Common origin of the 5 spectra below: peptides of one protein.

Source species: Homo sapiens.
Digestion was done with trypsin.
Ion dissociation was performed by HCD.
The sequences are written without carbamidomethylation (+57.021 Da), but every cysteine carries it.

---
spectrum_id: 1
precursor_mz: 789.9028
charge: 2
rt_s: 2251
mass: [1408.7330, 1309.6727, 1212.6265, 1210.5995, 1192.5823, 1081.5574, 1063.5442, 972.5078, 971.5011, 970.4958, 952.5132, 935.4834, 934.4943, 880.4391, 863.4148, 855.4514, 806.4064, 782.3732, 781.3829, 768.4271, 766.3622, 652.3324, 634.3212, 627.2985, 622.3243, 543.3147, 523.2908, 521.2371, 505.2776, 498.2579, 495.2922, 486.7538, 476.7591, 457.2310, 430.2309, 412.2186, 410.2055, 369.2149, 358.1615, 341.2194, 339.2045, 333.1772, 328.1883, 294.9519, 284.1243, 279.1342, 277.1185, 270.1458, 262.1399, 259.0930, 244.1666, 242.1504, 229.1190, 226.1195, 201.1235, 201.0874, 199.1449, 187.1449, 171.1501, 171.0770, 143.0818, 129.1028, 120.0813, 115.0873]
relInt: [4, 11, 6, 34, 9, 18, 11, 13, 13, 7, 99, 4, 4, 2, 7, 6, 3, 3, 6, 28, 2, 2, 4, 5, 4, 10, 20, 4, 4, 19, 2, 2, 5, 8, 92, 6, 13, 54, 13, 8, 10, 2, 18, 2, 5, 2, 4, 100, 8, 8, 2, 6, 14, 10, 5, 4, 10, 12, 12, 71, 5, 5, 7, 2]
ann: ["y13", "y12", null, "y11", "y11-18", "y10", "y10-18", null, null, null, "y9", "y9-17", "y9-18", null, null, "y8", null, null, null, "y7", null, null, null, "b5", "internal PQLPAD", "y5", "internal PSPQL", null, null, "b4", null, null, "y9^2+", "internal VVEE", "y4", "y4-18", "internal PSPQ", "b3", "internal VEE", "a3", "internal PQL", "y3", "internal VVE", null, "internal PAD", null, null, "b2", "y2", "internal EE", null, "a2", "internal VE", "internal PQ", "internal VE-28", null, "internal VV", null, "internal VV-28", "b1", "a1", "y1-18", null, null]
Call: (ac)-QVVEEPSPQLPADK
Match probability: 0.99

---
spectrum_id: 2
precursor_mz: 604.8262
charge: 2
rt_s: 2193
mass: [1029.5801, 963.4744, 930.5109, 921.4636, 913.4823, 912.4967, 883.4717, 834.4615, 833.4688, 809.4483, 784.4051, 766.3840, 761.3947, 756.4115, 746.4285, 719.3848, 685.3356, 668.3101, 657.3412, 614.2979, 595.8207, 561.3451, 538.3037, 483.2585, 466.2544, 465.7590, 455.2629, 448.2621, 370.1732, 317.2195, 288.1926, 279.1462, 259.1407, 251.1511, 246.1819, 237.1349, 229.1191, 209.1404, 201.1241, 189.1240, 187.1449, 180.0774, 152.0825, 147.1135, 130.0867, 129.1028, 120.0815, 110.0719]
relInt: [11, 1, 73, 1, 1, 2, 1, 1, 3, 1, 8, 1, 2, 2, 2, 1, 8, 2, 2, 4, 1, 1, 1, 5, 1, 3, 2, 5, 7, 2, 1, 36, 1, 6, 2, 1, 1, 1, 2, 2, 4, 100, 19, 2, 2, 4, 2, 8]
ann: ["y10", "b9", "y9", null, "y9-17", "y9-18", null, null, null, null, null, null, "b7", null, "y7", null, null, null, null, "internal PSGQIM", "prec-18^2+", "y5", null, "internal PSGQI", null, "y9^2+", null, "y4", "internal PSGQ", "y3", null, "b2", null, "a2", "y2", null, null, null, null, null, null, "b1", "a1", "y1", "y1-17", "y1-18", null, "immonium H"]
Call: (ac)-HVPSGQIMAVK
Match probability: 0.99

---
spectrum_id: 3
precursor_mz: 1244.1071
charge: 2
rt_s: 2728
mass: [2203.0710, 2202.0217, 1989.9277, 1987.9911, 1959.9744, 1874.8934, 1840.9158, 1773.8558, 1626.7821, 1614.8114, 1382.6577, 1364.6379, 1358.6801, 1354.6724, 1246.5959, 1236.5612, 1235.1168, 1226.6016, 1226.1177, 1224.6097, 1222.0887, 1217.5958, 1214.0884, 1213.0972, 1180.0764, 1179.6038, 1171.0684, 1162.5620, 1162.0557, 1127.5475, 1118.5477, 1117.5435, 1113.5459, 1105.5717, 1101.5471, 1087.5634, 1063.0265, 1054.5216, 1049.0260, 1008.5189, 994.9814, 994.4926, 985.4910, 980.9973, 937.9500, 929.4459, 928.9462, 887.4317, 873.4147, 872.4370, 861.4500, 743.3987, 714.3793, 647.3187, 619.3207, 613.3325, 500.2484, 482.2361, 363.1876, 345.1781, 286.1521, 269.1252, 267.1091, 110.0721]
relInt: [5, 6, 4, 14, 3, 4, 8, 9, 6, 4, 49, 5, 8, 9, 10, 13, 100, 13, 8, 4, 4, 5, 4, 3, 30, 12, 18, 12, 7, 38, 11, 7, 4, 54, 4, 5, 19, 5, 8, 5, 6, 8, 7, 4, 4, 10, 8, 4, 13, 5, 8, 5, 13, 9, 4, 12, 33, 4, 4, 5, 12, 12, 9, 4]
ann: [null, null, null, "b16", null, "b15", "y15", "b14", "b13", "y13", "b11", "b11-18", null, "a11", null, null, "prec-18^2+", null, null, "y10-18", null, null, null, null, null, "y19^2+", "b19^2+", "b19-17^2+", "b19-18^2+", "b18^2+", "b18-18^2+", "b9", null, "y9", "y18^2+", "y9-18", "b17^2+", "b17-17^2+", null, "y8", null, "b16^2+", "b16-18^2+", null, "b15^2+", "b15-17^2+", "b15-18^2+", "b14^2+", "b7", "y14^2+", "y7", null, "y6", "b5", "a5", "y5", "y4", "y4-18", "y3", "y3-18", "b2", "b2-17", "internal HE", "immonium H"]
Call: ERPTYPELMQHPFFTLHESK
Match probability: 0.99

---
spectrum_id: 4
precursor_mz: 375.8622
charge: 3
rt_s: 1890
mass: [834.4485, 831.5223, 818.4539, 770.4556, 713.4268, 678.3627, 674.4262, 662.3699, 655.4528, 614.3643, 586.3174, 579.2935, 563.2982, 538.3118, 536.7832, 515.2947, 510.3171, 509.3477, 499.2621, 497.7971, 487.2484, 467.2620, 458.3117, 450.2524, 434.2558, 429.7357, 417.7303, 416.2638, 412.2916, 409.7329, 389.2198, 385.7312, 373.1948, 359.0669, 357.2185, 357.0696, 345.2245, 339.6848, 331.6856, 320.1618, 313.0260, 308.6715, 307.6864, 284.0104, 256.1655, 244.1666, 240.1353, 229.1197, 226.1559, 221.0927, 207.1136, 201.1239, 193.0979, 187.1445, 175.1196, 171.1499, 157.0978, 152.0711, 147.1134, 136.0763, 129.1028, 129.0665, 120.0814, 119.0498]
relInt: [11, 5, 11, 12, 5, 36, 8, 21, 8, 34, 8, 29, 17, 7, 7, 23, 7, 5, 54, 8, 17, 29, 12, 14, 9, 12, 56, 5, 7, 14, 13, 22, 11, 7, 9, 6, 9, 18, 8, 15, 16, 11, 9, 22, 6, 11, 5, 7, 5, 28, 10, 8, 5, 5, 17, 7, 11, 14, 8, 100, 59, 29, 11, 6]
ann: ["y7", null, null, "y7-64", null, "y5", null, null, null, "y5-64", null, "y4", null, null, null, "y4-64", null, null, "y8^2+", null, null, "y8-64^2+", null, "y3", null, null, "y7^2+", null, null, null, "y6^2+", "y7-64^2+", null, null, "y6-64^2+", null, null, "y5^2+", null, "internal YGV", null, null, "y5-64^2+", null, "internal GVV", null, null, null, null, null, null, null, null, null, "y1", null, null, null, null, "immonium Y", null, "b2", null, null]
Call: GAYGVVEKM(ox)R
Match probability: 0.99

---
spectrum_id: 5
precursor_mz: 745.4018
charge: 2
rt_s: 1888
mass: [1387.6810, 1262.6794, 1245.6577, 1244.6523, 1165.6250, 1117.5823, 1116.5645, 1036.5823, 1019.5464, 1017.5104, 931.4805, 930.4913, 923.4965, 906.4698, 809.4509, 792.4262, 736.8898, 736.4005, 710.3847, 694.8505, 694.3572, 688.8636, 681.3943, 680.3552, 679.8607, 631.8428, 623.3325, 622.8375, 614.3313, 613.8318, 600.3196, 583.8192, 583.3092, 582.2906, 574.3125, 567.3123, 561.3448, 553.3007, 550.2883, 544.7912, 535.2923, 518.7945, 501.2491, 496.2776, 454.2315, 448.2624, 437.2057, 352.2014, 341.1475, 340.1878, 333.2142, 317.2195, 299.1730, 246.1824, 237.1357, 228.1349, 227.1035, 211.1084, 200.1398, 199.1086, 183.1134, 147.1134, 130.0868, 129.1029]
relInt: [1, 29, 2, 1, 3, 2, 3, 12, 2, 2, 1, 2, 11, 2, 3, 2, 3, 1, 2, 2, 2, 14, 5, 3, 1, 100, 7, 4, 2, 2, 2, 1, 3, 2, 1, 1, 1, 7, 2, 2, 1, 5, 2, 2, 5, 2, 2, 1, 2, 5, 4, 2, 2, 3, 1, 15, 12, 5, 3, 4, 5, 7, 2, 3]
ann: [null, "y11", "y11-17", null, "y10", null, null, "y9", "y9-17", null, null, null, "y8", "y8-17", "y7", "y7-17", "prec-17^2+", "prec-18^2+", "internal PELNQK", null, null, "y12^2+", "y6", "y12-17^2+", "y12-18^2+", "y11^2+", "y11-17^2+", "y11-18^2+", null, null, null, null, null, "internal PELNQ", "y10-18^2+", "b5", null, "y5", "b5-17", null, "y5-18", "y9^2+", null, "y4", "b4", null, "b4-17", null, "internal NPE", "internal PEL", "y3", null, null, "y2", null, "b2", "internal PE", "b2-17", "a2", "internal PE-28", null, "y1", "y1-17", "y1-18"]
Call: INPELNQKGYSVK
Match probability: 0.99

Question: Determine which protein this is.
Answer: Dual specificity mitogen-activated protein kinase kinase 6 (MAP2K6, P52564).

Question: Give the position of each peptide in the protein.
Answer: GAYGVVEKMR (62-71), HVPSGQIMAVK (72-82), INPELNQKGYSVK (225-237), QVVEEPSPQLPADK (269-282), ERPTYPELMQHPFFTLHESK (301-320).

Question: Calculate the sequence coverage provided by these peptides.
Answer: 20% of the sequence (68 out of 334 residues).